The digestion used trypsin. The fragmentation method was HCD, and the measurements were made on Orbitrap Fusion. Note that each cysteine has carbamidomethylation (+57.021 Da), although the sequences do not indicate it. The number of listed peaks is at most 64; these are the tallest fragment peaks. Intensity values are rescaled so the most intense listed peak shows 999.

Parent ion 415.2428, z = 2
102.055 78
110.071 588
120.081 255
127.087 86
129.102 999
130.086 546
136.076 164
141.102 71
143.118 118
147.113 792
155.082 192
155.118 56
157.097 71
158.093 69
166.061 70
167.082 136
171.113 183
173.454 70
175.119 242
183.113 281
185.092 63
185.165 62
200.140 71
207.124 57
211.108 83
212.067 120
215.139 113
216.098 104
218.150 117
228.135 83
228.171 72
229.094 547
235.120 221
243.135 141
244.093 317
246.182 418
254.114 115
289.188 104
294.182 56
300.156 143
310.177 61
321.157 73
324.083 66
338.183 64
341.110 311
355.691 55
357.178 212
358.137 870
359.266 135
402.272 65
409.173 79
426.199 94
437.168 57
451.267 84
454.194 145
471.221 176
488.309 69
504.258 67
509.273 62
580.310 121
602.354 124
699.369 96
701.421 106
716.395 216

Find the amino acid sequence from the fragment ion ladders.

The precursor, m/z 415.2428 with charge state 2+, has neutral mass 828.471 Da.

y series, read from the C-terminus, beginning at water plus a proton (19.018):
y1 147.113: +128.095 = K
y2 246.182: +99.069 = V
y3 359.266: +113.084 = L/I
y4 488.309: +129.043 = E
y5 602.354: +114.045 = N
y6 716.395: +114.041 = N
Delta mass, final y ion to intact peptide (MH+): 113.08 = L/I

From the N-terminus, the b series, with one proton (1.007) as its origin:
b2 228.135: +227.128 = a gap consistent with A + R, or L/I + N, or Q + V
b4 471.221: +243.086 = a gap consistent with D + Q, or E + N, or G + W
From the last b ion up to MH+ less water: 340.25 = an open gap

Peptide matched to the spectrum: INNEIVK, computed mass 828.471 Da. Telling L from I takes more than these masses.

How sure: 99%
What each peak is: 129.10 -> y1-H2O, 358.14 -> internal-NNE, 147.11 -> y1, 130.09 -> y1-NH3, 246.18 -> y2, 716.40 -> y6, 357.18 -> internal-NEI, 471.22 -> b4, 454.19 -> b4-NH3, 359.27 -> y3, 602.35 -> y5, 699.37 -> y6-NH3, 211.11 -> b2-NH3, 228.14 -> b2, 102.06 -> imm E, 228.17 -> y2-H2O, 200.14 -> a2, 488.31 -> y4